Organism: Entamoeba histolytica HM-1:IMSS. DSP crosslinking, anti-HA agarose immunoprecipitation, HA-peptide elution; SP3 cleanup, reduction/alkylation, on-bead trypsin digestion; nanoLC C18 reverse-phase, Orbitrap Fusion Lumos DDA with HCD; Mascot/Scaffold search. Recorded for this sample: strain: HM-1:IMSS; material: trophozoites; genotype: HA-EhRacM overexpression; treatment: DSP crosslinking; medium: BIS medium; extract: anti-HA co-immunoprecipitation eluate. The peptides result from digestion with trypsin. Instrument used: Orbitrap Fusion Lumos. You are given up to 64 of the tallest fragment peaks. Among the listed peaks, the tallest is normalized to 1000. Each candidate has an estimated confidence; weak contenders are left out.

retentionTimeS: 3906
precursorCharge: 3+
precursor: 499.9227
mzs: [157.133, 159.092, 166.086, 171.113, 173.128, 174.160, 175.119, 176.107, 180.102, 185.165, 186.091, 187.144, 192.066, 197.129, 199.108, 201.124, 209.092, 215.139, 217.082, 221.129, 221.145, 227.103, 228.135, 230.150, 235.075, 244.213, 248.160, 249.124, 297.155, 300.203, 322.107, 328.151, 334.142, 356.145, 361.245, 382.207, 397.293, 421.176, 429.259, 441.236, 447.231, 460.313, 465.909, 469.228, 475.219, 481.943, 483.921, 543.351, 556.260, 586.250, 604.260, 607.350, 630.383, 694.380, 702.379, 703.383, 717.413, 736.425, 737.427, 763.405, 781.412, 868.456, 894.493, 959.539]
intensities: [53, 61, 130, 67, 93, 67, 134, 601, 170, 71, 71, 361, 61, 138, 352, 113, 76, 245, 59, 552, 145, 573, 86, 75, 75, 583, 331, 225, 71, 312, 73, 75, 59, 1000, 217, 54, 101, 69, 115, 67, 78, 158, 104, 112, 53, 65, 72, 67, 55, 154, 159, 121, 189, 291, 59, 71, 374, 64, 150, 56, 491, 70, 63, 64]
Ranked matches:
1) FTPEEISSM[Oxidation]VLTK - 0.99
Calculated mass: 1496.7432 Da
Error: +2.0 ppm
Explained intensity: 47%
Precursor neutral mass: 1496.746 Da
Residues the ladder does not order: F1-T2, P3-E4, T12-K13
Identified fragments: 221.129 -> a2, 230.150 -> y2-H2O, 248.160 -> y2, 249.124 -> b2, 322.107 -> int(SSM[Oxidation]), 328.151 -> int(TPE), 334.142 -> int(SM[Oxidation]V), 356.145 -> int(PEE), 361.245 -> y3, 382.207 -> y7-H2O 2+, 421.176 -> int(SSM[Oxidation]V), 460.313 -> y4, 469.228 -> int(PEEI), 475.219 -> b4, 543.351 -> y5-CH4SO, 556.260 -> int(PEEIS), 586.250 -> b5-H2O, 604.260 -> b5, 607.350 -> y5, 630.383 -> y6-CH4SO, 694.380 -> y6, 717.413 -> y7-CH4SO, 763.405 -> y7-H2O, 781.412 -> y7, 894.493 -> y8, 959.539 -> y9-CH4SO